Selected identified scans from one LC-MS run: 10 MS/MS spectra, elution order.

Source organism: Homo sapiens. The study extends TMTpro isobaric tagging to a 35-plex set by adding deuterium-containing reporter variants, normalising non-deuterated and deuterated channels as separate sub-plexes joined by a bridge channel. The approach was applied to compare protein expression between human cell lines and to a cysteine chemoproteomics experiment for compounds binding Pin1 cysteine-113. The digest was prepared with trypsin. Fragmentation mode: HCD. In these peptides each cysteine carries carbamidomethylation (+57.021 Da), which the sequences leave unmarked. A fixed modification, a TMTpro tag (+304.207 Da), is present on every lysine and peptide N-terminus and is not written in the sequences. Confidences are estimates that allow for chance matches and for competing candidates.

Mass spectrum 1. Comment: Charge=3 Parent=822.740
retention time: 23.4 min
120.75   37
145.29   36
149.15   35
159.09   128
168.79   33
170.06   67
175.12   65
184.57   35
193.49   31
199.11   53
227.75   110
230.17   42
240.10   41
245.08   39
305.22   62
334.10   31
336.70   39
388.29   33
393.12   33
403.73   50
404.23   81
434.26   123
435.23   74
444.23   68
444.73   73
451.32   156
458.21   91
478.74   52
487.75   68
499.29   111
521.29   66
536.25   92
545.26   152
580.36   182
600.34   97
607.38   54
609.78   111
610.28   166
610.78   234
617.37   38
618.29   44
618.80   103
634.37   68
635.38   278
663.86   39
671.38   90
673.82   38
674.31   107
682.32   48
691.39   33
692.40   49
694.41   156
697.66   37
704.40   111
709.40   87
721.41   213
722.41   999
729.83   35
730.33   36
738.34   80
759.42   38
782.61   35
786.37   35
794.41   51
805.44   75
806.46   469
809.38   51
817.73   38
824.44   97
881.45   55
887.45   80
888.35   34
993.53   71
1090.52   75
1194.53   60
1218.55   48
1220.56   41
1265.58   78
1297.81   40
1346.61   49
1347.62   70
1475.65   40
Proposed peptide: GHTASESDEQQWPEEK (secure)
Theoretical neutral mass: 2465.1956 Da; Matched intensity: 39%; Taxon: Homo sapiens
Explained peaks: 159.09 [imm W], 305.22 [intact tag], 403.73 [y4(2+)], 435.23 [b6-H2O(2+)], 444.23 [b6(2+)], 444.73 [b6(2+) iso1], 451.32 [y1], 478.74 [b7-H2O(2+)], 487.75 [b7(2+)], 499.29 [b2], 536.25 [b8-H2O(2+)], 545.26 [b8(2+)], 580.36 [y2], 600.34 [b3], 609.78 [b9(2+)], 610.28 [b9(2+) iso1], 610.78 [b9(2+) iso2], 671.38 [b4], 673.82 [b10(2+)], 691.39 [y3-H2O], 709.40 [y3], 738.34 [y9-NH3(2+)], 806.46 [y4], 887.45 [b6], 1218.55 [b9], 1346.61 [b10]

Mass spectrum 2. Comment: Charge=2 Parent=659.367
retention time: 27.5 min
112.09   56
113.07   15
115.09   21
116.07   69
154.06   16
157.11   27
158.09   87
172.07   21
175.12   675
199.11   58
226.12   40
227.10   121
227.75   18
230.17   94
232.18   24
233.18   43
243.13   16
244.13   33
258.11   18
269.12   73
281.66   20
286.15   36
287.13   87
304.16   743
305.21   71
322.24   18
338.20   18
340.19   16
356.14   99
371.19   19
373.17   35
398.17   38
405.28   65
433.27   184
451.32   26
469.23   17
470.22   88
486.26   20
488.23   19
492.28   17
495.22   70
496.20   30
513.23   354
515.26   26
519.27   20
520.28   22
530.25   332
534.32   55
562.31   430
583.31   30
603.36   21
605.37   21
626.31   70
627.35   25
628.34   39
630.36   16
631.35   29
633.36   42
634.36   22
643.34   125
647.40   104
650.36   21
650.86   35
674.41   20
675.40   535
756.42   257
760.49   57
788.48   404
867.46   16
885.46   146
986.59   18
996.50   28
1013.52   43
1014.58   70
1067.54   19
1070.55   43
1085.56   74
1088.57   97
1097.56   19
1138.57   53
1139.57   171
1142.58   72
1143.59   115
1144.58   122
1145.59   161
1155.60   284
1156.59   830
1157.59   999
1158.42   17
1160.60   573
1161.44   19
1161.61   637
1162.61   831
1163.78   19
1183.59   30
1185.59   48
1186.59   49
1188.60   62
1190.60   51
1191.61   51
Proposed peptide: QEILPEER (probable)
Theoretical neutral mass: 1316.7261 Da; Matched intensity: 43%; Taxon: Homo sapiens
Explained peaks: 112.09 [imm R-NH3], 157.11 [y1-H2O], 158.09 [y1-NH3], 175.12 [y1], 286.15 [y2-H2O], 287.13 [y2-NH3], 304.16 [y2], 305.21 [intact tag], 340.19 [int. LPE], 356.14 [int. PEE], 405.28 [a1], 433.27 [b1], 469.23 [int. LPEE], 513.23 [y4-NH3], 530.25 [y4], 534.32 [a2], 562.31 [b2], 626.31 [y5-NH3], 643.34 [y5], 647.40 [a3], 650.36 [p-H2O(2+)], 650.86 [p-NH3(2+)], 675.40 [b3], 756.42 [y6], 760.49 [a4], 788.48 [b4], 867.46 [y7-H2O], 885.46 [y7], 1014.58 [b6]

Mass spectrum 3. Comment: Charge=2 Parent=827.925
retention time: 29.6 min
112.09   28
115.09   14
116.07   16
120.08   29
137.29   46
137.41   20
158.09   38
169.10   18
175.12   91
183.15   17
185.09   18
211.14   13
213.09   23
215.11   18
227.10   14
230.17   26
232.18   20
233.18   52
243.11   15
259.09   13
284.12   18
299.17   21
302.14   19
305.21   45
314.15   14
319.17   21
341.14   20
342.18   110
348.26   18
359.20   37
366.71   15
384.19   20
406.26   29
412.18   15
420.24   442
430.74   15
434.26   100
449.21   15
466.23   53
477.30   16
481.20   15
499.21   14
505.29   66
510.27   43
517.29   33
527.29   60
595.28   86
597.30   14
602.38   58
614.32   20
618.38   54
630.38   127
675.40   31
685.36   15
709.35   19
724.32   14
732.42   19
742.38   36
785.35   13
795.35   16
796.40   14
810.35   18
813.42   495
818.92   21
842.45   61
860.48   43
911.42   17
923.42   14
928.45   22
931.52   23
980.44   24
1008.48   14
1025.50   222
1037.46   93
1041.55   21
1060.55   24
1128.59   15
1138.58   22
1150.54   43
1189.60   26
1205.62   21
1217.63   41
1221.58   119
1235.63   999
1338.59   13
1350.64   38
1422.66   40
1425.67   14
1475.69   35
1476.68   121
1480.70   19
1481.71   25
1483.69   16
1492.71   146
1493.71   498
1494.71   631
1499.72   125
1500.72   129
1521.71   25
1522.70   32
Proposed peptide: EALGGQAEEFSGR (secure)
Theoretical neutral mass: 1653.8283 Da; Matched intensity: 19%; Taxon: Homo sapiens
Explained peaks: 112.09 [imm R-NH3], 120.08 [imm F], 158.09 [y1-NH3], 175.12 [y1], 215.11 [y2-NH3], 302.14 [y3-NH3], 305.21 [intact tag], 319.17 [y3], 406.26 [a1], 434.26 [b1], 449.21 [y4-NH3], 466.23 [y4], 477.30 [a2], 505.29 [b2], 595.28 [y5], 618.38 [b3], 675.40 [b4], 724.32 [y6], 732.42 [b5], 795.35 [y7], 818.92 [p-H2O(2+)], 842.45 [b6-H2O], 860.48 [b6], 923.42 [y8], 931.52 [b7], 980.44 [y9], 1037.46 [y10], 1060.55 [b8], 1150.54 [y11], 1189.60 [b9], 1221.58 [y12]
Looks chimeric with: DPLPDAGASPAPSR, charge 2, m/z 827.94; its peaks: 359.20 [y3], 517.29 [b2], 527.29 [y5], 614.32 [y6], 630.38 [b3], 685.36 [y7], 742.38 [y8], 813.42 [y9], 928.45 [y10], 1025.50 [y11], 1041.55 [b8], 1138.58 [y12], 1235.63 [y13]

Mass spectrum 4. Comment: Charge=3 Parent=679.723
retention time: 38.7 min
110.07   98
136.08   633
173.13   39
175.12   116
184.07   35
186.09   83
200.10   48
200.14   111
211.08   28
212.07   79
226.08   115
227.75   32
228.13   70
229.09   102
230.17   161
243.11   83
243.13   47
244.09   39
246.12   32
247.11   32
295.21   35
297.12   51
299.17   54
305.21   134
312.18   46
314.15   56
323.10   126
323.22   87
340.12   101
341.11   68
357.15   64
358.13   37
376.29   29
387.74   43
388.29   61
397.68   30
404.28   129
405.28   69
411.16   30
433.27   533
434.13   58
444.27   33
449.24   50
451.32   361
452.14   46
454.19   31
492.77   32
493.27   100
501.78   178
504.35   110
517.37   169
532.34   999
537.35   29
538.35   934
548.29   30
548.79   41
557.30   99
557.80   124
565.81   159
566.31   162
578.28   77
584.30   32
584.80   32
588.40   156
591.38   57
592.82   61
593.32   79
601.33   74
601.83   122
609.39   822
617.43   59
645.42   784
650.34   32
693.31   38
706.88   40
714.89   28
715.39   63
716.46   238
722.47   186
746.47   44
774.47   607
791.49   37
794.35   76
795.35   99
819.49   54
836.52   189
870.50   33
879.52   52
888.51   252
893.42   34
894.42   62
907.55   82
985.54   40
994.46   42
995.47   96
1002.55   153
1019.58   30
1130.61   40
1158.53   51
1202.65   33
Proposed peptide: QVLENNQANLASK (secure)
Theoretical neutral mass: 2036.1511 Da; Matched intensity: 60%; Taxon: Homo sapiens
Explained peaks: 186.09 [int. AN], 200.10 [int. QA], 200.14 [int. NL-CO], 226.08 [int. EN-H2O], 228.13 [int. NL], 229.09 [int. NN], 243.11 [int. NQ], 243.13 [int. LE], 244.09 [int. EN], 299.17 [int. ANL], 305.21 [intact tag], 314.15 [int. NQA], 340.12 [int. ENN-H2O], 357.15 [int. NNQ], 358.13 [int. ENN], 405.28 [a1], 433.27 [b1], 451.32 [y1], 504.35 [a2], 532.34 [b2], 538.35 [y2], 591.38 [y3-H2O], 609.39 [y3], 617.43 [a3], 645.42 [b3], 722.47 [y4], 746.47 [a4], 774.47 [b4], 819.49 [y5-NH3], 836.52 [y5], 870.50 [b5-H2O], 888.51 [b5], 907.55 [y6], 1002.55 [b6], 1130.61 [b7]

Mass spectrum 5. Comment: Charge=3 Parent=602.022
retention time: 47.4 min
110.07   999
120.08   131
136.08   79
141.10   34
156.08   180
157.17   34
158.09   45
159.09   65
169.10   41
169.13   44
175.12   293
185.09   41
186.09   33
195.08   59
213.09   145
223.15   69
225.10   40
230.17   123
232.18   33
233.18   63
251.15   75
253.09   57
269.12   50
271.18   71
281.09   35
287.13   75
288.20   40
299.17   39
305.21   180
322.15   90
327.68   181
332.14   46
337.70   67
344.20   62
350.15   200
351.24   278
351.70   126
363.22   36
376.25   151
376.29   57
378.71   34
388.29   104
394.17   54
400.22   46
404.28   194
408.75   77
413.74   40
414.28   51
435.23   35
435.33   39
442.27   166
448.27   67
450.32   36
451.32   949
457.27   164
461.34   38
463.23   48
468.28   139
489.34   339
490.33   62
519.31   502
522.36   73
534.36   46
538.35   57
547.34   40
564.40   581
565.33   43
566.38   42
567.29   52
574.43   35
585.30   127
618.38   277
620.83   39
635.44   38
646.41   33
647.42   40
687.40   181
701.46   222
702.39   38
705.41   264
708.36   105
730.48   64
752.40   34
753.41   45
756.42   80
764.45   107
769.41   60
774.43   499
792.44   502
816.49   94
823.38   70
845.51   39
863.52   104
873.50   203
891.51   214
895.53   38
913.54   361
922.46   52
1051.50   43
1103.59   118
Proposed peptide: VDVSSVPDHLK (secure)
Theoretical neutral mass: 1803.0387 Da; Matched intensity: 63%; Taxon: Homo sapiens
Explained peaks: 110.07 [imm H], 185.09 [int. PD-CO], 213.09 [int. PD], 223.15 [int. HL-CO], 225.10 [int. DH-CO], 251.15 [int. HL], 253.09 [int. DH], 305.21 [intact tag], 350.15 [int. PDH], 351.24 [y3(2+)], 376.29 [a1], 404.28 [b1], 408.75 [y4(2+)], 448.27 [y5-H2O(2+)], 451.32 [y1], 457.27 [y5(2+)], 463.23 [int. PDHL], 519.31 [b2], 564.40 [y2], 618.38 [b3], 620.83 [b9(2+)], 687.40 [b4-H2O], 701.46 [y3], 705.41 [b4], 764.45 [a5], 774.43 [b5-H2O], 792.44 [b5], 816.49 [y4], 863.52 [a6], 873.50 [b6-H2O], 891.51 [b6], 895.53 [y5-H2O], 913.54 [y5], 1103.59 [b8]

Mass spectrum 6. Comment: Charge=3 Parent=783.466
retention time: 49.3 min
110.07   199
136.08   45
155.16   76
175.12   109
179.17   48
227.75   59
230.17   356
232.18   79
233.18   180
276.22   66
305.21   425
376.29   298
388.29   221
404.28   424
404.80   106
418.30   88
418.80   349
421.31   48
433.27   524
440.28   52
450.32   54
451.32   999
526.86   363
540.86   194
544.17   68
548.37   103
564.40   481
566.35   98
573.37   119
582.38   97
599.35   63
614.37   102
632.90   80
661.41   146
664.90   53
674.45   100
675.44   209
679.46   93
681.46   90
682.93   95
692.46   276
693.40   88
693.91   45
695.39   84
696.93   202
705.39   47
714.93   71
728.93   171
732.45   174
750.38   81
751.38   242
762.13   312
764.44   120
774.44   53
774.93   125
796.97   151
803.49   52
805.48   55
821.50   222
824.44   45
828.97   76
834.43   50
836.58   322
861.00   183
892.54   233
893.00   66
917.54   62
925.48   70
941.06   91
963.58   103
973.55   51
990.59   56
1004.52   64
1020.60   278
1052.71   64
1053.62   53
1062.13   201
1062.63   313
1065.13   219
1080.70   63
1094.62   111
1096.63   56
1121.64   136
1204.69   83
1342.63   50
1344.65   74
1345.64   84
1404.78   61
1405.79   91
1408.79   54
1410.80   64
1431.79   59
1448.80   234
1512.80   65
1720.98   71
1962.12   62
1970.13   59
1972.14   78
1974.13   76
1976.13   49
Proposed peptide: VKPFM[Oxidation]TGAAEQIK (secure)
Theoretical neutral mass: 2347.3755 Da; Matched intensity: 46%
Explained peaks: 305.21 [intact tag], 376.29 [a1], 404.28 [b1], 418.80 [b2(2+)], 451.32 [y1], 540.86 [b4(2+)], 564.40 [y2], 614.37 [b5(2+)], 664.90 [b6(2+)], 674.45 [y3-H2O], 675.44 [y3-NH3], 692.46 [y3], 728.93 [b8(2+)], 762.13 [p-CH4SO(3+)], 764.44 [b9(2+)], 803.49 [y4-H2O], 821.50 [y4], 828.97 [b10(2+)], 836.58 [b2], 892.54 [y5], 893.00 [b11(2+)], 963.58 [y6], 1020.60 [y7], 1052.71 [a4], 1080.70 [b4], 1121.64 [y8], 1204.69 [y9-CH4SO], 1448.80 [y11-CH4SO], 1512.80 [y11], 1720.98 [b11-CH4SO]

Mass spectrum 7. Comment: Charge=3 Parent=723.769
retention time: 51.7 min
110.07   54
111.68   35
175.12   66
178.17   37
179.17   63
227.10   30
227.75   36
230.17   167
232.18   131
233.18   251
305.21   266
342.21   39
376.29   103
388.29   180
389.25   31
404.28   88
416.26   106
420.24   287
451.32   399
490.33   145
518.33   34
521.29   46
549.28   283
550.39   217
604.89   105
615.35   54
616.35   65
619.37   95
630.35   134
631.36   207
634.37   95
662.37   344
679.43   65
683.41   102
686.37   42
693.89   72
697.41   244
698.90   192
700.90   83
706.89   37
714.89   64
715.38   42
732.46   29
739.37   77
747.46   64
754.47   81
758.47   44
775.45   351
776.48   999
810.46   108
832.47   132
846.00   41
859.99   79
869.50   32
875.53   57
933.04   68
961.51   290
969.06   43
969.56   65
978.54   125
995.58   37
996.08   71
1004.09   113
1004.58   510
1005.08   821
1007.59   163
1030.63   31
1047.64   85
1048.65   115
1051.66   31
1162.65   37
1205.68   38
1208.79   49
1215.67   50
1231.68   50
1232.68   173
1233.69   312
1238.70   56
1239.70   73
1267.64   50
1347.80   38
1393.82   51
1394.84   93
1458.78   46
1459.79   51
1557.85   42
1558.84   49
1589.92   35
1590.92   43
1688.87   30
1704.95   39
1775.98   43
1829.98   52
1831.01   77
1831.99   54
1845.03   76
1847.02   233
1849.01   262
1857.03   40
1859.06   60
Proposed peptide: DELLGEKPEVK (secure)
Theoretical neutral mass: 2168.2874 Da; Matched intensity: 40%; Taxon: Homo sapiens
Explained peaks: 305.21 [intact tag], 420.24 [b1], 451.32 [y1], 521.29 [a2], 549.28 [b2], 550.39 [y2], 604.89 [y5(2+)], 619.37 [int. GEK], 634.37 [a3], 662.37 [b3], 679.43 [y3], 697.41 [b7(2+)], 732.46 [int. LGEK], 747.46 [a4], 754.47 [y8(2+)], 758.47 [y4-H2O], 775.45 [b4], 776.48 [y4], 810.46 [b9(2+)], 832.47 [b5], 859.99 [b10(2+)], 875.53 [y10(2+)], 961.51 [b6], 1208.79 [y5], 1393.82 [b7], 1394.84 [y7]

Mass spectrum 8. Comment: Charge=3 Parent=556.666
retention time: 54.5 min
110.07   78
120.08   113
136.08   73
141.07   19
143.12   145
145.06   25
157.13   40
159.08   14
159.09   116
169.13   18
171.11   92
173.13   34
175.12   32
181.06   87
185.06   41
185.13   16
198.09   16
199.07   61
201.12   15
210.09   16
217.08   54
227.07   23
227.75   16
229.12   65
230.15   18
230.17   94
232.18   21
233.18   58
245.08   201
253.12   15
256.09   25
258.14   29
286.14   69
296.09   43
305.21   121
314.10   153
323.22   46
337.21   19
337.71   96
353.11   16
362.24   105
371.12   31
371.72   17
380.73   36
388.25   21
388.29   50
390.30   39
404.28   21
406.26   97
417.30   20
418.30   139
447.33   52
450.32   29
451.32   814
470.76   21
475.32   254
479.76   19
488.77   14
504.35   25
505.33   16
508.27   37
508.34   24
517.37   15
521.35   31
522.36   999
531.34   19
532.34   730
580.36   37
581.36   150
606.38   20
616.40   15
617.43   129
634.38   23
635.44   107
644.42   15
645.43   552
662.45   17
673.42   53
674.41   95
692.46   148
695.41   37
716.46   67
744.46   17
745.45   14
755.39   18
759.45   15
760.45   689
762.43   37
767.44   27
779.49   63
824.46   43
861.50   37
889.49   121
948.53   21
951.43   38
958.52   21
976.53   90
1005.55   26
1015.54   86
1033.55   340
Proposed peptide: GLGLDESGLAK (secure)
Theoretical neutral mass: 1666.9751 Da; Matched intensity: 70%; Taxon: Homo sapiens
Explained peaks: 143.12 [int. LG-CO], 145.06 [int. SG], 157.13 [int. LA-CO], 171.11 [int. LG], 185.13 [int. LA], 199.07 [int. ES-H2O], 201.12 [int. LD-CO], 217.08 [int. ES], 227.07 [int. DE-H2O], 229.12 [int. LD], 245.08 [int. DE], 258.14 [int. SGL], 286.14 [int. GLD], 305.21 [intact tag], 362.24 [b1], 447.33 [a2], 451.32 [y1], 475.32 [b2], 504.35 [a3], 505.33 [y2-NH3], 522.36 [y2], 532.34 [b3], 617.43 [y3-H2O], 635.44 [y3], 645.43 [b4], 692.46 [y4], 760.45 [b5], 779.49 [y5], 861.50 [a6], 889.49 [b6], 948.53 [a7], 958.52 [b7-H2O], 976.53 [b7], 1005.55 [y7-H2O], 1015.54 [b8-H2O], 1033.55 [b8]

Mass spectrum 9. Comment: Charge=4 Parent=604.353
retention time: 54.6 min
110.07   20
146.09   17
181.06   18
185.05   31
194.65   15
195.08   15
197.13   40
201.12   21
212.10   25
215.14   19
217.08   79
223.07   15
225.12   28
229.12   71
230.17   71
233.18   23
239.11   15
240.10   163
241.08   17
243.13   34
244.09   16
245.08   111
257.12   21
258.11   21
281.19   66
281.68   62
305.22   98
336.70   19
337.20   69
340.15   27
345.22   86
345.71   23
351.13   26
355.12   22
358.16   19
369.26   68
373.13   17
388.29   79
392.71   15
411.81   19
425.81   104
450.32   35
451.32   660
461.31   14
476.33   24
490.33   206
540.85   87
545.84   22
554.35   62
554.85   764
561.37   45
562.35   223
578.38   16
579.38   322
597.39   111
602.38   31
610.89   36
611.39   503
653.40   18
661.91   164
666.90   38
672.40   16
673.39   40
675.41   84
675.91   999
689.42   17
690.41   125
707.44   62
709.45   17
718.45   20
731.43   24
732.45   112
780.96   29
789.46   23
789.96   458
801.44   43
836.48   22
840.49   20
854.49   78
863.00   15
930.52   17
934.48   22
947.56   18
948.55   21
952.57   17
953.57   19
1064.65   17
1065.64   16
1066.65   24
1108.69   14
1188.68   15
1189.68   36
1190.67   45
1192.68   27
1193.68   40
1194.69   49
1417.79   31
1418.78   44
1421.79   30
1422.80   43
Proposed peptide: KLEELELDEQQK (secure)
Theoretical neutral mass: 2413.3886 Da; Matched intensity: 73%; Taxon: Homo sapiens
Explained peaks: 201.12 [int. LD-CO], 215.14 [int. LE-CO], 217.08 [int. DE-CO], 225.12 [int. LE-H2O], 229.12 [int. LD], 240.10 [int. EQ-H2O], 243.13 [int. LE], 245.08 [int. DE], 257.12 [int. QQ], 258.11 [int. EQ], 281.68 [y2-NH3(2+)], 305.22 [intact tag], 340.15 [int. ELD-H2O], 345.71 [y3-NH3(2+)], 355.12 [int. DEQ-H2O], 358.16 [int. ELD], 369.26 [b1(2+)], 373.13 [int. DEQ], 425.81 [b2(2+)], 451.32 [y1], 490.33 [b3(2+)], 545.84 [b4-H2O(2+)], 554.85 [b4(2+)], 561.37 [y2-H2O], 562.35 [y2-NH3], 579.38 [y2], 602.38 [b5-H2O(2+)], 611.39 [b5(2+)], 666.90 [b6-H2O(2+)], 675.91 [b6(2+)], 690.41 [y3-NH3], 707.44 [y3], 732.45 [b7(2+)], 780.96 [b8-H2O(2+)], 789.96 [b8(2+)], 836.48 [y4], 854.49 [b9(2+)], 934.48 [y5-NH3], 1108.69 [b4]

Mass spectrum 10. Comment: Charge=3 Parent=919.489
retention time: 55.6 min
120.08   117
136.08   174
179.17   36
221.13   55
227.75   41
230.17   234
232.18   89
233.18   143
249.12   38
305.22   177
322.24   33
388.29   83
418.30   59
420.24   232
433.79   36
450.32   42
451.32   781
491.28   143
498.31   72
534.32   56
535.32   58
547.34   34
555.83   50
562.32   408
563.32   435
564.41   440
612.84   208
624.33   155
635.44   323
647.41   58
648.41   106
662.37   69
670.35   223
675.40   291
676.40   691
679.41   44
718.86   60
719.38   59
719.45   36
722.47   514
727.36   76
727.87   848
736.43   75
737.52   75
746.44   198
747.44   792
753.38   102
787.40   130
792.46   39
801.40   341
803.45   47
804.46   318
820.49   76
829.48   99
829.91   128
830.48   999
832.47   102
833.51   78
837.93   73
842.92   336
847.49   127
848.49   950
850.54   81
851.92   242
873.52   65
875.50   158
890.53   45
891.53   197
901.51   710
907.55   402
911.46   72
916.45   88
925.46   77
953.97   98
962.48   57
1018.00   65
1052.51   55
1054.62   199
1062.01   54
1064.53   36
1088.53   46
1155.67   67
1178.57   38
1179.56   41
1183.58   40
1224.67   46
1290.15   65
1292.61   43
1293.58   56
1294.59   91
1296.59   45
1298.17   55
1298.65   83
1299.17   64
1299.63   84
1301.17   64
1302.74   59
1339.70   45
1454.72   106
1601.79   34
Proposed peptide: KEENDDDFTFGQSALK (secure)
Theoretical neutral mass: 2755.4486 Da; Matched intensity: 38%; Taxon: Homo sapiens
Explained peaks: 120.08 [imm F], 305.22 [intact tag], 433.79 [b2(2+)], 451.32 [y1], 498.31 [b3(2+)], 564.41 [y2], 612.84 [b5(2+)], 635.44 [y3], 670.35 [b6(2+)], 718.86 [b7-H2O(2+)], 722.47 [y4], 727.87 [b7(2+)], 737.52 [b1], 801.40 [b8(2+)], 833.51 [y5-NH3], 842.92 [b9-H2O(2+)], 850.54 [y5], 851.92 [b9(2+)], 890.53 [y6-NH3], 907.55 [y6], 916.45 [b10-H2O(2+)], 925.46 [b10(2+)], 953.97 [b11(2+)], 1018.00 [b12(2+)], 1052.51 [b13-H2O(2+)], 1054.62 [y7], 1088.53 [b14-NH3(2+)], 1155.67 [y8], 1224.67 [b5], 1302.74 [y9], 1339.70 [b6], 1454.72 [b7], 1601.79 [b8]